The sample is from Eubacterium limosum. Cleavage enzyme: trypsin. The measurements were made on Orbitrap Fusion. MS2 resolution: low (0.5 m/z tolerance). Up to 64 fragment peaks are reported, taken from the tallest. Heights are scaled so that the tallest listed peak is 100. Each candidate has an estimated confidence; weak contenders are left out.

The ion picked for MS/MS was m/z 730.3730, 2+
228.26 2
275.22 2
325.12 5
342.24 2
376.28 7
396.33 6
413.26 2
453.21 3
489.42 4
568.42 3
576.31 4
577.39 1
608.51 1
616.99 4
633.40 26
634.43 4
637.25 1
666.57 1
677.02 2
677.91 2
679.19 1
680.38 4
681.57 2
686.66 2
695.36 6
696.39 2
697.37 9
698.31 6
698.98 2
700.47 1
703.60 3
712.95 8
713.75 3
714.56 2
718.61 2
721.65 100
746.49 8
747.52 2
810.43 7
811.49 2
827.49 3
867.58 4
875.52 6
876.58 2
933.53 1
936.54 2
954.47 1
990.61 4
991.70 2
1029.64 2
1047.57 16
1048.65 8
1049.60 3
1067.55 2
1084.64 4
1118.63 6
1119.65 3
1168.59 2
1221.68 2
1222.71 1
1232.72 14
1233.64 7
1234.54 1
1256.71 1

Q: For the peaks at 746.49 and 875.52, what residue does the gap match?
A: The residue matching the gap of 129.03 is glutamate (E), residue mass 129.04.

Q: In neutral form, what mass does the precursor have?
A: 1458.731 Da [(m/z − 1.00728) × 2].

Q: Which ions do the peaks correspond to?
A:
y3	275.22
b3-NH3	325.12
y4	376.28
b4-NH3	396.33
b4	413.26
b5-NH3	453.21
y5	489.42
b6-NH3	568.42
y6	576.31
y6+i	577.39
y13²⁺	616.99
y7	633.40
y7+i	634.43
b7-NH3	697.37
parent-H2O²⁺	721.65
y8	746.49
y8+i	747.52
b8-NH3	810.43
b8-NH3+i	811.49
b8	827.49
b9-NH3	867.58
y9	875.52
y9+i	876.58
y10	990.61
y10+i	991.70
y11	1047.57
y11+i	1048.65
b11	1084.64
y12	1118.63
y12+i	1119.65
y13	1232.72
y13+i	1233.64
b13	1256.71

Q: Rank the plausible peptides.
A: QVNAGDEIGSITAGK
Conf.: secure
Lower-ranked matches: none

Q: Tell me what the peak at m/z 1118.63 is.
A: That peak, m/z 1118.63, is y12: the last 12 residues (AGDEIGSITAGK), charge 1+.